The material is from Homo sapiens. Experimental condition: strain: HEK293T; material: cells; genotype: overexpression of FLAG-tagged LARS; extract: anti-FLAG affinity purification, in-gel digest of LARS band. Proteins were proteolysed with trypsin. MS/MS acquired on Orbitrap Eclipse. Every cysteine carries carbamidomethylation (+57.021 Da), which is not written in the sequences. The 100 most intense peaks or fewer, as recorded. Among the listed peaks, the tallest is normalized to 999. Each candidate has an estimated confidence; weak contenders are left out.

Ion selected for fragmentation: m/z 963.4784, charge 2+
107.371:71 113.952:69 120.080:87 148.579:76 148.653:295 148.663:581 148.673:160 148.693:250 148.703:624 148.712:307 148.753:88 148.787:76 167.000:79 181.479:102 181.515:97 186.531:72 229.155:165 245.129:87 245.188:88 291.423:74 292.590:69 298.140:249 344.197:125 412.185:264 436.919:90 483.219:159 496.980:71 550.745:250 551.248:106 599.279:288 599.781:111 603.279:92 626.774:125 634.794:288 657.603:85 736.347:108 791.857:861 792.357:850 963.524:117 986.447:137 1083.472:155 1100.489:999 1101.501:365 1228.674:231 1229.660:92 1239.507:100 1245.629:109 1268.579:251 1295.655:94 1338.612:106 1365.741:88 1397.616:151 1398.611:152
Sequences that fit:
1. FPVFNMSYNPAENAVLL: 95%
Calculated monoisotopic mass: 1924.9393 Da
Precursor error: +1.5 ppm
Bond coverage: 8 of 16
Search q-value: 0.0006
Organism: Homo sapiens
Order not fixed by the main ion series: F1-P2, F4-M6, S7-Y8, P10-A11, N13-V15
Peak identities: 120.080 [imm. F] | 245.129 [b2] | 245.188 [y2] | 298.140 [PAE internal] | 344.197 [b3] | 412.185 [NPAE internal] | 483.219 [PAENA internal] | 736.347 [b6] | 986.447 [b8] | 1083.472 [b9-NH3] | 1100.489 [b9] | 1101.501 [b9 M+1] | 1268.579 [b11] | 1397.616 [b12] | 1398.611 [b12 M+1]